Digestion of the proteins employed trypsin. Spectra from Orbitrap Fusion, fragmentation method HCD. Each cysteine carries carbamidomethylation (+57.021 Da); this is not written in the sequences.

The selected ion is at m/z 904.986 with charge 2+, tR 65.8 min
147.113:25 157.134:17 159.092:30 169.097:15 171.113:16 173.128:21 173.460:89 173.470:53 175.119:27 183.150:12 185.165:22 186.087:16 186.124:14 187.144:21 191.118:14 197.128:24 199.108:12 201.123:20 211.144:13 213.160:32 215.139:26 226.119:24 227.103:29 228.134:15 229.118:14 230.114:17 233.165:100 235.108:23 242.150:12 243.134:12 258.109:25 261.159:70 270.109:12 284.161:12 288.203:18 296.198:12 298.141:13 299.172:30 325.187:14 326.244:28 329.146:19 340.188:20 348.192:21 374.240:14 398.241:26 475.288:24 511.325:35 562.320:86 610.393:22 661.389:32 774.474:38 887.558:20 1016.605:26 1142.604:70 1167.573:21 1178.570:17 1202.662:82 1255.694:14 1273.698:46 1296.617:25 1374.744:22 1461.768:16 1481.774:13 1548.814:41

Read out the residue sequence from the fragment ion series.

The precursor at m/z 904.986, charge 2+, has a neutral mass of 1807.957 Da.

y series | from C-terminus | start H2O + H+ (19.018):
y1 147.113: +128.095 = K
y3 374.240: +227.127 = a mass that would fit A + R, or L/I + N, or Q + V
y4 475.288: +101.048 = T
y5 562.320: +87.032 = S
y6 661.389: +99.069 = V
y7 774.474: +113.085 = L/I
y8 887.558: +113.084 = L/I
y9 1016.605: +129.047 = E
y11 1202.662: +186.057 = a mass that would fit A + D, or E + G
y12 1273.698: +71.036 = A
y13 1374.744: +101.046 = T
y14 1461.768: +87.024 = S
Subtracting the last y ion from MH+: 347.20 = an unassigned stretch

b series | from N-terminus | start H+ (1.007):
b2 261.159: +260.152 = a mass that would fit F + L/I
b3 348.192: +87.033 = S
b ion 1548.814: +1200.622 = an unassigned stretch
Step from the last b ion to MH+ less water: 242.14 = a mass that would fit E + L/I, or K + N

Between the cleavages of b 1548.814 and y 374.240, by the precursor mass: 113.08 = L/I
Between the cleavages of b 1548.814 and y 147.113, by the precursor mass: 114.04 = N

From these steps alone: <260.152>SSTA<186.057>ELLVSTLNK. Mass does not tell L from I, so L stands for either.

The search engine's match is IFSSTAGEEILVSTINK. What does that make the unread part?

260.152 Da is IF, whose residues add up to 260.152.
186.057 Da is GE, whose residues add up to 186.064.
The whole peptide comes to 1807.957 Da, against 1807.957 measured.

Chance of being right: 0.99
Ion assignments: 147.113 y(1); 230.114 int(TAG); 233.165 a(2); 258.109 int(AGE); 261.159 b(2); 326.244 int(ILV); 348.192 b(3); 374.240 y(3); 475.288 y(4); 562.320 y(5); 661.389 y(6); 774.474 y(7); 887.558 y(8); 1016.605 y(9); 1202.662 y(11); 1255.694 y(12)-H2O; 1273.698 y(12); 1374.744 y(13); 1461.768 y(14); 1548.814 b(15)